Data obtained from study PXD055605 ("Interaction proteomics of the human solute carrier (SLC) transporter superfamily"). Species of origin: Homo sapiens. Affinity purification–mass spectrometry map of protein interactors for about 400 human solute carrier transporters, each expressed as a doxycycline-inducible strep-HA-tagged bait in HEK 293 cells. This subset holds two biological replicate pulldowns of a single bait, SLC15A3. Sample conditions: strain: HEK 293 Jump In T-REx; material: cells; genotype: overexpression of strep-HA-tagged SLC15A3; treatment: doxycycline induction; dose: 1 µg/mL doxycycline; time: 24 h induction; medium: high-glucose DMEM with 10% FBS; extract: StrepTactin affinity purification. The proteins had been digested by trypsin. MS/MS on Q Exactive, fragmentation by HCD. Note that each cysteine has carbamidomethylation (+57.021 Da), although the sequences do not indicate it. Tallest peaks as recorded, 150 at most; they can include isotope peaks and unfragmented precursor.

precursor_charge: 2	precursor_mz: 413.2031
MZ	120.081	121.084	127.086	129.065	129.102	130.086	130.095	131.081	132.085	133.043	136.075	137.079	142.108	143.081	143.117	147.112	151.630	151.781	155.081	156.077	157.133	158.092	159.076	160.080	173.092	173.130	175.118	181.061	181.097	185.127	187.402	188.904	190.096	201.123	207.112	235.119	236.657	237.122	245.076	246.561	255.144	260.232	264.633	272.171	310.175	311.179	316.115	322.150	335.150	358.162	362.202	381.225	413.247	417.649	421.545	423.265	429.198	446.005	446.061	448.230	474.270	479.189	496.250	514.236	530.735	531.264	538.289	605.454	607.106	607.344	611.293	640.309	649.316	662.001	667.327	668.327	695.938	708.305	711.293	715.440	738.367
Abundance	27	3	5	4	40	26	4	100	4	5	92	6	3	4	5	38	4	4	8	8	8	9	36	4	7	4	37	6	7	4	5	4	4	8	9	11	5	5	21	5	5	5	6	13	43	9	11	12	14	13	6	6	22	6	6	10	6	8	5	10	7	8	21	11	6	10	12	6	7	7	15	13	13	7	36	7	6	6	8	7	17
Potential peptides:
* SAEDIYK (confidence 95%)
PTMs: none; Chemical formula: C36H56N8O14; Bonds covered: 6 of 6; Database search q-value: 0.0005; Protein: Probable C-mannosyltransferase DPY19L4 (DPY19L4, Q7Z388); Location: 625-631; Protein's organism: Homo sapiens; Neutral mass: 824.392 Da; Stretches of unproven order: none
Peak annotations: {"129.10": "y1-H2O", "130.09": "y1-NH3", "131.08": "a2", "132.09": "a2 13C", "136.08": "Y immonium", "137.08": "Y immonium 13C", "147.11": "y1", "159.08": "b2", "160.08": "b2 13C", "245.08": "int(ED)", "310.18": "y2", "311.18": "y2 13C", "316.12": "int(AED)", "358.16": "int(EDI)", "423.27": "y3", "429.20": "int(AEDI)", "538.29": "y4", "649.32": "y5-H2O", "667.33": "y5", "668.33": "y5 13C", "738.37": "y6"}